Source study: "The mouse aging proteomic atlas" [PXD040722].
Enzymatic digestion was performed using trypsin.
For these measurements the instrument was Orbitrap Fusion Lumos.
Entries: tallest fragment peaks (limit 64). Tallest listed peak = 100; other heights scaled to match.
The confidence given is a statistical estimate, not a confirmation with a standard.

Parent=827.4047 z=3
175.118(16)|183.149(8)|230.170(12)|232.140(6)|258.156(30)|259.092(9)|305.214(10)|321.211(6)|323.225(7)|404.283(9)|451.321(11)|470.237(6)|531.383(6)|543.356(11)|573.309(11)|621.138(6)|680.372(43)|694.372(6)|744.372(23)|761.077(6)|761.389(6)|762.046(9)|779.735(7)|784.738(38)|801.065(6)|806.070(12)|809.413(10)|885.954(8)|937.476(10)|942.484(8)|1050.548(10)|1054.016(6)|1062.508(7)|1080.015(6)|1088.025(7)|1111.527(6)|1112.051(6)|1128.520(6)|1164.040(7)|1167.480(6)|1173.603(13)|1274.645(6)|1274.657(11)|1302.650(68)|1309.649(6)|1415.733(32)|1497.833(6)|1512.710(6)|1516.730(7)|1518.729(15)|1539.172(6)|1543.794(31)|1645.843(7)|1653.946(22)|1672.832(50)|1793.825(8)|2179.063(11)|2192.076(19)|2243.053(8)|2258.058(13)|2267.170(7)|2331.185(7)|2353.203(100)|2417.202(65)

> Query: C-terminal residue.
It is arginine (R).

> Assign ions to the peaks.
175.12,y1 +R
404.28,b1 +[TMTpro]-V
1173.60,b7
1302.65,b8 +E
1415.73,b9 +L
1543.79,b10 +Q
1672.83,b11 +E
1080.02,b15²⁺
258.16,y2-CH4SO
744.37,y6-CH4SO
543.36,b2-NH3
1274.66,a8
806.07,precursor-CH4SO³⁺
305.21,intact tag

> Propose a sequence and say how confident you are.
[TMTpro]-VRPEEEEELQEPLM[Oxidation]EM[Oxidation]R (prob. 99%)

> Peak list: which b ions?
b1, b7, b8, b9, b10, b11 and b15.

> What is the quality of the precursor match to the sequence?
Error in ppm: +1.1 (calculated m/z 827.4038).

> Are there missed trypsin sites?
Zero missed sites.